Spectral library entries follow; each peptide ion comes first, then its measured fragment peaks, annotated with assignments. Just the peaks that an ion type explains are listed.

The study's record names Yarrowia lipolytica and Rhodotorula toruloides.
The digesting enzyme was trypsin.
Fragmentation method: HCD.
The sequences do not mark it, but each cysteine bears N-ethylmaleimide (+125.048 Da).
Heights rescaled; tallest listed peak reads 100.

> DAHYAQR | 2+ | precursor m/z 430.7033
110.0703	56	imm(H)
112.0866	5	imm(R-NH3)
158.0915	5	y1-NH3
159.0750	13	a2
175.1180	19	y1
273.1343	9	internal-HY-CO
301.1276	10	internal-HY
303.1762	6	y2
306.1190	8	b3-H2O
324.1295	34	b3
337.6708	87	y5++
373.1880	21	y6++
374.2133	38	y3
421.6959	7	prec-H2O++
422.1882	10	prec-NH3++
537.2773	100	y4
674.3367	17	y5
Certainty: 0.99

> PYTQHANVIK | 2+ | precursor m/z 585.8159
129.1012	21	y1-H2O
130.0852	21	y1-NH3
136.0749	9	imm(Y)
147.1117	42	y1
233.1273	97	a2
260.1958	25	y2
261.1222	42	b2
362.1705	17	b3
398.1755	7	b7-NH3++
406.6873	45	b7++
422.2159	7	internal-HANV
446.7488	9	y8-H2O++
447.2153	9	b8-H2O++
455.7579	26	y8++
456.2216	43	b8++
473.3068	11	y4
490.2289	7	b4
528.2845	9	y9-H2O++
537.2903	43	y9++
544.3451	21	y5
576.8103	46	prec-H2O++
627.2897	10	b5
681.4040	40	y6
698.3255	18	b6
792.4361	17	y7-NH3
809.4636	17	y7
812.3712	19	b7
910.5095	100	y8
911.4421	52	b8
1024.5233	26	b9
1073.5757	37	y9
Certainty: 0.99

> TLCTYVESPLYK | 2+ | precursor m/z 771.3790
130.0849	4	y1-NH3
136.0748	4	imm(Y)
147.1118	6	y1
187.1428	100	a2
215.1377	26	b2
265.1163	4	internal-TY
302.1166	11	internal-CT-CO
310.1738	12	y2
312.0993	9	internal-CT-H2O
330.1103	8	internal-CT
443.1944	7	b3
520.3118	35	y4
592.2447	5	internal-CTYV
607.3453	24	y5
718.3721	6	y6-H2O
736.3853	35	y6
835.4547	47	y7
998.5153	58	y8
1099.5620	47	y9
1327.6210	88	y10
Certainty: 0.99

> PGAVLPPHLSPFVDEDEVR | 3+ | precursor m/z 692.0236
110.0703	4	imm(H)
120.0797	2	imm(F)
127.0854	2	a2
155.0804	10	b2
175.1177	2	y1
226.1173	19	b3
228.1330	3	internal-GAV
245.1277	2	internal-PF
274.1861	4	y2
297.1908	11	a4
325.1859	19	b4
385.2203	22	b8++
403.2283	3	y3
410.2753	6	a5
438.2696	16	b5
441.7621	9	b9++
445.2549	3	internal-LPPH
476.2722	3	b10-H2O++
485.2787	12	b10++
518.2560	2	y4
532.2870	5	internal-PPHLS
535.3231	3	b6
553.2614	10	y9++
596.7756	3	y10++
632.3766	4	b7
647.2991	6	y5
686.0186	6	prec-H2O+++
721.8485	6	y12++
762.3250	8	y6
769.4346	3	b8
770.3746	6	y13++
809.8963	5	y14-H2O++
818.9007	100	y14++
861.3939	7	y7
866.4377	2	y15-H2O++
875.4446	23	y15++
924.9774	5	y16++
960.4937	10	y17++
969.5490	5	b10
989.0062	24	y18++
1008.4592	5	y8
1105.5138	33	y9
1192.5466	27	y10
1305.6278	10	y11
1442.6882	3	y12
1539.7354	6	y13
1636.7898	4	y14
Certainty: 0.99

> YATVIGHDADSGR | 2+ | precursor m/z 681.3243
110.0704	3	imm(H)
136.0751	8	imm(Y)
207.1108	9	a2
235.1049	15	b2
318.1415	22	b3-H2O
319.1699	21	y3
336.1524	20	b3
379.1633	9	y7++
407.6768	8	y8++
417.2095	23	b4-H2O
435.2270	9	b4
464.2130	14	y9++
505.2327	8	y5
513.7461	15	y10++
530.2894	8	b5-H2O
555.2693	7	y11-H2O++
564.2720	30	y11++
599.7906	22	y12++
620.2611	15	y6
672.3245	22	prec-H2O++
757.3188	19	y7
814.3369	100	y8
857.4084	6	b8
927.4183	63	y9
1026.4847	19	y10
1043.4745	10	b10
1127.5260	18	y11
Certainty: 0.99